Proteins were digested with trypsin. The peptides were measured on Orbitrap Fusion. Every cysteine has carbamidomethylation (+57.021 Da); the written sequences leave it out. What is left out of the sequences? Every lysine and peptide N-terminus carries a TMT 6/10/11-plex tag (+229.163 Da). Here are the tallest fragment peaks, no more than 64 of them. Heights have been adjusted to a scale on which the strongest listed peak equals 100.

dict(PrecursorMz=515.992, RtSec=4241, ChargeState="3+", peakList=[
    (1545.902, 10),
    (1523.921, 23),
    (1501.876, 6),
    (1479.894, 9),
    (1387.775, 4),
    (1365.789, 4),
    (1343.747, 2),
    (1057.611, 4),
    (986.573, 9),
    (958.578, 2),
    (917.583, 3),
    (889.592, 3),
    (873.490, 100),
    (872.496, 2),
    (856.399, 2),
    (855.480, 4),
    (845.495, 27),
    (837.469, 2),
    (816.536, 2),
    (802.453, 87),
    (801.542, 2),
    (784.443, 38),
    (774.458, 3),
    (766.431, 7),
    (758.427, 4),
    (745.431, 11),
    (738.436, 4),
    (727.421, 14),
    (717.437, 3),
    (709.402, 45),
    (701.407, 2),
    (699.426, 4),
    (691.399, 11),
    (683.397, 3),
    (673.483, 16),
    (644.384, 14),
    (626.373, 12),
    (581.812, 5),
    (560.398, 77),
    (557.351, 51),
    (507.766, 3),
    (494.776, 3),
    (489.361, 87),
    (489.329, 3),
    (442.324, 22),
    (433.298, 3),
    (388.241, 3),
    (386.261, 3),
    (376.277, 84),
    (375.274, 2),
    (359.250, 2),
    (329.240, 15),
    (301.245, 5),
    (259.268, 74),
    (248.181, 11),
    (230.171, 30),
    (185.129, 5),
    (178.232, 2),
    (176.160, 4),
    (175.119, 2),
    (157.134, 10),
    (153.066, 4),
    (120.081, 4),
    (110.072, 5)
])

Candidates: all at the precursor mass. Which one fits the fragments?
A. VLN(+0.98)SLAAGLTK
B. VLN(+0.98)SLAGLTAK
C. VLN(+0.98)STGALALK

VLN(+0.98)STGALALK, candidate C.

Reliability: 0.99
Peak labels: internal AL-CO (157.134); internal AL (185.129); whole tag (230.171); a1 (301.245); b1 (329.240); y1-NH3 (359.250); y1 (376.277); b2 (442.324); y2 (489.361); b3 (557.351); y3 (560.398); b4-H2O (626.373); b4 (644.384); y4 (673.483); a5 (717.437); b5-H2O (727.421); b5 (745.431); a6 (774.458); b6-H2O (784.443); y6 (801.542); b6 (802.453); a7 (845.495); b7-H2O (855.480); b7 (873.490); a8 (958.578); b8 (986.573); b9 (1057.611)